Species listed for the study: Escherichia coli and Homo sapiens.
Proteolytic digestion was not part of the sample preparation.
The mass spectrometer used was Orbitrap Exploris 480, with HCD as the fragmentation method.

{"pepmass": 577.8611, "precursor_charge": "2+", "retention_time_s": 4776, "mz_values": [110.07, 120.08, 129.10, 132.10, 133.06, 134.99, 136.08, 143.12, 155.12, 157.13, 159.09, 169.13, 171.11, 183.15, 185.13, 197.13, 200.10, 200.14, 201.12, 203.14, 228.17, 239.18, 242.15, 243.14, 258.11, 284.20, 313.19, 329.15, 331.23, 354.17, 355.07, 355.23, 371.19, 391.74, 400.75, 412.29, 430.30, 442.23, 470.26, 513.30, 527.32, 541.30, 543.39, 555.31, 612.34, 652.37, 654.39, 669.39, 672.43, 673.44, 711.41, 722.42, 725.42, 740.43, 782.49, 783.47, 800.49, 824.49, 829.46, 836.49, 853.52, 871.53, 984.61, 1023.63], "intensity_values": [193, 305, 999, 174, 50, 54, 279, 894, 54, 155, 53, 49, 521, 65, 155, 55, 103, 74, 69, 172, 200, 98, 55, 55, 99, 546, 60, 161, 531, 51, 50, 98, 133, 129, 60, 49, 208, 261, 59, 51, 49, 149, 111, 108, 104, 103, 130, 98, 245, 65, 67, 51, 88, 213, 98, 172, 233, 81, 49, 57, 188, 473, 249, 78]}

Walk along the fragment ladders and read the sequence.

Precursor m/z 577.8611, charge 2+, neutral mass 1153.708 Da.

The y series is read from the C-terminus and starts from water plus a proton (19.018):
y1 132.10: +113.08 = L/I
y2 203.14: +71.04 = A
y3 331.23: +128.09 = K
y4 430.30: +99.07 = V
y5 543.39: +113.09 = L/I
y6 672.43: +129.04 = E
y7 800.49: +128.06 = Q
y8 871.53: +71.04 = A
y9 984.61: +113.08 = L/I
MH+ - last y ion: 170.10 = a mass that would fit A + V, or G + L/I

b series, N-terminal end first, starting from the mass of a proton (1.007):
b2 171.11: +170.10 = a mass that would fit A + V, or G + L/I
b3 284.20: +113.09 = L/I
b4 355.23: +71.03 = A
b6 612.34: +257.11 = a mass that would fit A + W, or E + Q
b7 725.42: +113.08 = L/I
b8 824.49: +99.07 = V
b10 1023.63: +199.14 = a mass that would fit A + K
MH+ - H2O - last b ion: 113.07 = L/I

Combined: [170.10 Da]LAQELVKAL. These steps give only the mass of each gap. I and L are not distinguished.

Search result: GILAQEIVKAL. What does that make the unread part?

170.10 Da is GI, whose residues add up to 170.106.
Its calculated mass is 1153.707 Da, and the precursor gives 1153.708.

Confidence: confident
Assigned peaks: a2 (143.12); b3 (284.20); y3 (331.23); b2 (171.11); y8 (871.53); int. LAQE (442.23); y9 (984.61); y6 (672.43); y7 (800.49); y4 (430.30); int. VK (228.17); y8-H2O (853.52); y1 (132.10); y7-NH3 (783.47); y2 (203.14); int. AQE (329.15); y2-H2O (185.13); int. QEI (371.19); y7-H2O^2+ (391.74); y5 (543.39); b6 (612.34); int. AQ (200.10); int. QE (258.11); b4 (355.23); b7 (725.42); b8 (824.49); b10 (1023.63); int. KA (200.14); y7^2+ (400.75); int. LAQ (313.19); int. QEIV (470.26); int. EI (243.14); y4-H2O (412.29)